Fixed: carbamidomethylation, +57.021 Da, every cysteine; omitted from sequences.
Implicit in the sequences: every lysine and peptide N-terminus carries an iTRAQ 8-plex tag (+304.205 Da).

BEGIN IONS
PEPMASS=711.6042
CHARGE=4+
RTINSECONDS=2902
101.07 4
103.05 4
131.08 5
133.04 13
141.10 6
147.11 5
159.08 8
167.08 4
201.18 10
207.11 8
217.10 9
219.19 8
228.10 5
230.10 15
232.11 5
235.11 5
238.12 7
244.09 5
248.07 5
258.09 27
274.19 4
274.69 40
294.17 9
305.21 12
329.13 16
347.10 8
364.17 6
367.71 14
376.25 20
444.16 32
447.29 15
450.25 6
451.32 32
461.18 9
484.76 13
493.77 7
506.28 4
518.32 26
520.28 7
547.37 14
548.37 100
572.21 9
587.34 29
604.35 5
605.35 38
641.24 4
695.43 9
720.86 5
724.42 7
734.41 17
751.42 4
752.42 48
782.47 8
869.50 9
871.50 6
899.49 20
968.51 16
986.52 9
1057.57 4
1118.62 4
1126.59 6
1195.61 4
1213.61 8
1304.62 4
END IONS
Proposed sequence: AAASFFSASCVPCADQSSFPK
Certainty: 99%
Mods: only the fixed ones
Chemical formula: C111[13C]14H191N31[15N]2O38S2
Theoretical neutral mass: 2842.3880 Da
Precursor mass error: -0.1 ppm
Intensity explained: 78%
Cleavages seen: 15 of 20
Fragment assignments: 101.07: Imm-Q; 131.08: int(AS-CO); 133.04: Imm-C(cam); 159.08: int(AS); 207.11: int(SF-CO); 217.10: int(SF-H2O); 230.10: int(PC-CO); 235.11: int(SF); 244.09: int(DQ); 248.07: int(SC); 258.09: int(PC); 274.69: y2++; 305.21: cleaved tag; 329.13: int(PCA); 347.10: int(CAD); 376.25: b1; 444.16: int(PCAD); 447.29: b2; 451.32: y1; 518.32: b3; 548.37: y2; 572.21: int(PCADQ); 587.34: b4-H2O; 605.35: b4; 695.43: y3; 720.86: y10++; 724.42: a5; 734.41: b5-H2O; 752.42: b5; 782.47: y4; 869.50: y5; 871.50: a6; 899.49: b6; 968.51: b7-H2O; 986.52: b7; 1057.57: b8; 1126.59: b9-H2O; 1304.62: b10

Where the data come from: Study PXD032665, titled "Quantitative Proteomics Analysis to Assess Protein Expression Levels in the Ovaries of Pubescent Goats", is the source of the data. The sample originates from Capra hircus. Experimental condition: strain: Anhui white goat; material: ovary; itraq mix: prepubertal and pubertal ovaries. The proteins were cleaved with trypsin. Mass spectrometer used: Q Exactive HF.